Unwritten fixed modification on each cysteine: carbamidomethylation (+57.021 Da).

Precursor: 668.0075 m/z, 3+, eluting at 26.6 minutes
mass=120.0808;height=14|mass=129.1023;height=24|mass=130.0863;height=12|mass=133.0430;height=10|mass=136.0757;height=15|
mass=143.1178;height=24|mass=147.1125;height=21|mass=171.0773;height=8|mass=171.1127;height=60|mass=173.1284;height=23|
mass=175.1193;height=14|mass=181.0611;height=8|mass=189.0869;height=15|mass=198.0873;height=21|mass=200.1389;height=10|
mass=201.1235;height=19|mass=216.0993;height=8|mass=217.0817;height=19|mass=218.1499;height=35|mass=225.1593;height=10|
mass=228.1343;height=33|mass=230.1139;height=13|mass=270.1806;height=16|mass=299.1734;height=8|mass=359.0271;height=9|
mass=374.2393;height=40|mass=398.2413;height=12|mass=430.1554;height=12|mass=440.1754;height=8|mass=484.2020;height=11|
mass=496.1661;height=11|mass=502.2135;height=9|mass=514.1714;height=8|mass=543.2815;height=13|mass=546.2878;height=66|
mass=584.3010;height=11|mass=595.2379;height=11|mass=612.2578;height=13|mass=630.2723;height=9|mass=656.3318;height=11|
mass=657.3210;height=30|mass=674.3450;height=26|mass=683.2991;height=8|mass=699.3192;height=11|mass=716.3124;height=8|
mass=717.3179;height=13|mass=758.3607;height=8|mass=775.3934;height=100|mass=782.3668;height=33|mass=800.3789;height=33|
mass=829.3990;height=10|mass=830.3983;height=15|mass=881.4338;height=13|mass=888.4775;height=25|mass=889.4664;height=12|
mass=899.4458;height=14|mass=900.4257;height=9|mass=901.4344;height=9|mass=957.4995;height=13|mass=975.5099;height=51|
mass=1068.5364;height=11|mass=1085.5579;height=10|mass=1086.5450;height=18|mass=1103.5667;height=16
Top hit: VAVQGEDTVQSLTQGDGVAK (0.99)
Elemental formula: C83H140N24O33
Calculated monoisotopic mass: 2001.0015 Da
Precursor error: -0.4 ppm
Bond coverage: 14 of 19
Taxon: Homo sapiens
Cleavage: one end was not made by the enzyme
Order not shown by the fragments: V1-A2, G5-E6, D7-T8, G15-D16, G17-V18
Annotated peaks: 775.39 is y8 | 546.29 is y6 | 171.11 is b2 | 975.51 is y10 | 374.24 is y4 | 218.15 is y2 | 228.13 is int. VQ | 782.37 is b8-H2O | 800.38 is b8 | 657.32 is y7-NH3 | 674.35 is y7 | 888.48 is y9 | 143.12 is a2 | 129.10 is y1-H2O | 198.09 is int. QS-H2O | 147.11 is y1 | 201.12 is y2-NH3 | 217.08 is int. DT | 1086.55 is y11-NH3 | 1103.57 is y11 | 270.18 is b3 | 189.09 is int. DT-CO | 899.45 is b9 | 543.28 is y11-H2O^2 | 881.43 is b9-H2O | 230.11 is int. TQ | 957.50 is y10-H2O | 398.24 is b4 | 130.09 is y1-NH3 | 430.16 is int. QGED | 656.33 is y7-H2O | 584.30 is b6 | 200.14 is y2-H2O | 1085.56 is y11-H2O | 299.17 is int. AVQ | 758.36 is y8-NH3 | 216.10 is int. QS

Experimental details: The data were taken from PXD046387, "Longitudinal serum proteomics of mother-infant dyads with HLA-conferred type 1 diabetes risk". Source species: Homo sapiens. Recorded for this sample: material: serum; clinical group: HLA-conferred type 1 diabetes risk; time: time of delivery. Enzyme used for proteolysis: trypsin. The mass spectrometer used was Q Exactive HF, with HCD as the fragmentation method.